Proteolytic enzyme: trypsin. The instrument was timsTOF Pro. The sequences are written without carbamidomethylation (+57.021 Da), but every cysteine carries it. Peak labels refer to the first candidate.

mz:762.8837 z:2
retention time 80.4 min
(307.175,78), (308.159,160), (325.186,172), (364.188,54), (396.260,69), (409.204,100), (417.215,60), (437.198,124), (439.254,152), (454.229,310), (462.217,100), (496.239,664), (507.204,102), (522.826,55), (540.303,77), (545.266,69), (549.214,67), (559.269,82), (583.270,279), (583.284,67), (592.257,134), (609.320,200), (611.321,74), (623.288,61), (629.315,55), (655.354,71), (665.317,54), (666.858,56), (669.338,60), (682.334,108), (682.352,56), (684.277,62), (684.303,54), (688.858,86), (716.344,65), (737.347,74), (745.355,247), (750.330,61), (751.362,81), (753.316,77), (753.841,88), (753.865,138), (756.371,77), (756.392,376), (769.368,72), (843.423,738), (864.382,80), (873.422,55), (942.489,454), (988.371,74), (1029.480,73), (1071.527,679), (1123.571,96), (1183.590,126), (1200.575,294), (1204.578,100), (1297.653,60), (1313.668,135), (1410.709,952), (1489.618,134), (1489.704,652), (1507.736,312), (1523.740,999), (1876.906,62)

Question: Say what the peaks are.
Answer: 409.204 = y3+; 496.239 = y4+; 609.320 = y5+; 756.392 = y6+; 843.423 = y7+; 942.489 = y8+; 1071.527 = y9+; 1200.575 = y10+; 1313.668 = y11+; 1410.709 = y12+; 325.186 = b3+; 454.229 = b4+; 583.270 = b5+; 682.334 = b6+; 769.368 = b7+; 307.175 = b3-H2O+; 308.159 = b3-NH3+; 437.198 = b4-NH3+; 665.317 = b6-NH3+; 751.362 = b7-H2O+; 753.865 = prec-H2O++

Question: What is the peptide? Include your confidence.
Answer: NPLEEVSFISFDK - confident

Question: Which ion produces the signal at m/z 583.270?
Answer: m/z 583.270 = b5+; the first 5 residues (NPLEE), charge 1+.

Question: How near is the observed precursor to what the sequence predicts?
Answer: m/z calculated: 762.8827. Resulting error: +1.4 ppm.

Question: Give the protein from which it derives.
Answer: C3/C5 convertase (LOC106563698, A0A1S3L2E5, Salmo salar), residues 621 to 633.

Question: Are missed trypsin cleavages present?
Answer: No missed sites.